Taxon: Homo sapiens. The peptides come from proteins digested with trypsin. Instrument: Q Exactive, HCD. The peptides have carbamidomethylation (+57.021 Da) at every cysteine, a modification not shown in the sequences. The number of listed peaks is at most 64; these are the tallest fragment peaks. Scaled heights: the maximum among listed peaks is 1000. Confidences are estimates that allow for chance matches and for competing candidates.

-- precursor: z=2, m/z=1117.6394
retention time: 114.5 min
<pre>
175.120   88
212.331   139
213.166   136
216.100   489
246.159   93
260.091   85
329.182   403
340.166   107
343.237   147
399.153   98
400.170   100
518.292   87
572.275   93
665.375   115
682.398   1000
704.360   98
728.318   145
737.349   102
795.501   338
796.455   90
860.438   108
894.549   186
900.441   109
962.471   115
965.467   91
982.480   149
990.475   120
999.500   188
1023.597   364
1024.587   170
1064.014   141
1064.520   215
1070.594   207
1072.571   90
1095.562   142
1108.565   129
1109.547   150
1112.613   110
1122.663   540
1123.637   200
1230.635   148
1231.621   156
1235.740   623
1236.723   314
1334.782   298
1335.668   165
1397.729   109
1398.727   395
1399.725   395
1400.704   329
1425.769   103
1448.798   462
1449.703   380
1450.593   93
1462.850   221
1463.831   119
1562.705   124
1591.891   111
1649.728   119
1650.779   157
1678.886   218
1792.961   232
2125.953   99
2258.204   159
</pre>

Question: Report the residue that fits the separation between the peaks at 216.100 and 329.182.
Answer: Between the peaks lies a gap of 113.082, matching leucine or isoleucine (L/I), for which the residue mass is 113.084.

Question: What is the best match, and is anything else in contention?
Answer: TNILNSEQVIVEVLPNQPVK
Match confidence: 99%

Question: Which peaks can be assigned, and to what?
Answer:
  343.237 y3+
  682.398 y6+
  894.549 y8+
  1023.597 y9+
  1122.663 y10+
  1235.740 y11+
  1334.782 y12+
  1462.850 y13+
  1591.891 y14+
  796.455 y14++
  1792.961 y16+
  216.100 b2+
  329.182 b3+
  900.441 b8+
  999.500 b9+
  1112.613 b10+
  982.480 b9-NH3+
  1095.562 b10-NH3+

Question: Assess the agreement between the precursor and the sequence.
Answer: With a calculated m/z of 1117.6232, the error comes to +14.5 ppm.

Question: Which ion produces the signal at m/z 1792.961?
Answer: m/z 1792.961 is due to y16+, that is, the last 16 residues (NSEQVIVEVLPNQPVK), charge 1+.